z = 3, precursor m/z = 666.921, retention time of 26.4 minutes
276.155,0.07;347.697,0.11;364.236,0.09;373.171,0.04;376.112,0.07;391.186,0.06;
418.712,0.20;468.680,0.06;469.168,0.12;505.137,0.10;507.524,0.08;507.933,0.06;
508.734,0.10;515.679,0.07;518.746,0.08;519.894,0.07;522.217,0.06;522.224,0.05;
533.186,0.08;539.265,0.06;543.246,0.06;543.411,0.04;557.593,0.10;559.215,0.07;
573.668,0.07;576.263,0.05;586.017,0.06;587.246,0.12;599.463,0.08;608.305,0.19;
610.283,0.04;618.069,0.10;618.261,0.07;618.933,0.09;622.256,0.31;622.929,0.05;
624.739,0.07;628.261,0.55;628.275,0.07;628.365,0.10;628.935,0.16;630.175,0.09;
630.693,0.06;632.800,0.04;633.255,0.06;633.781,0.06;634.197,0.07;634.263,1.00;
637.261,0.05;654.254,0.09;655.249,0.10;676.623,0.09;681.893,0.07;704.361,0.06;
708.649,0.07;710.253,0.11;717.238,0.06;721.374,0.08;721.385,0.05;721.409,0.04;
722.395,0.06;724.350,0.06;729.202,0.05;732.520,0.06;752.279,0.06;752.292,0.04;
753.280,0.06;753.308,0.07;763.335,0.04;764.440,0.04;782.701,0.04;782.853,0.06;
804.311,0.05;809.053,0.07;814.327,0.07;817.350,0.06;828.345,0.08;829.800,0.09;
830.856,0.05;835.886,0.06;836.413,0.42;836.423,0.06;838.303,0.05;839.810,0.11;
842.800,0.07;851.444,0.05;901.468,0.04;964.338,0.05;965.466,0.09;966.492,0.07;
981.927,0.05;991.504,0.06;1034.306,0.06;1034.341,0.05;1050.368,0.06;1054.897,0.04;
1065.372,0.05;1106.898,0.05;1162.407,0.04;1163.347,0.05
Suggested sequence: LLHEDLDES[+79.9663]DDDMDEK
Confidence: 0.99
Chemical formula: C77H120N19O39PS; Theoretical neutral mass: 1997.7449 Da; Matched intensity: 30%; Bonds covered: 9 of 15; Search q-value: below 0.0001; Protein: Arf-GAP with SH3 domain, ANK repeat and PH domain-containing protein 2 (ASAP2, O43150); Organism: Homo sapiens; Measured neutral mass: 1997.741 Da
Matched peaks: 276.155 -> y2, 364.236 -> b3, 373.171 -> y3-H2O, 391.186 -> y3, 418.712 -> b7^2, 522.224 -> y4, 533.186 -> y9-H3PO4^2, 573.668 -> y9-NH3^2, 608.305 -> b5, 630.693 -> y10-H2O^2, 634.263 -> precursor-H3PO4^3, 721.385 -> b6, 752.279 -> y6, 836.413 -> b7, 965.466 -> b8, 1034.306 -> y8, 1065.372 -> y9-H3PO4, 1163.347 -> y9

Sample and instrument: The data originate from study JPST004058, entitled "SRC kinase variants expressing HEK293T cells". Species of origin: Homo sapiens. The sample: strain: HEK293T; material: cell lysate; extract: TiO2 phosphopeptide enrichment. The peptides result from digestion with trypsin.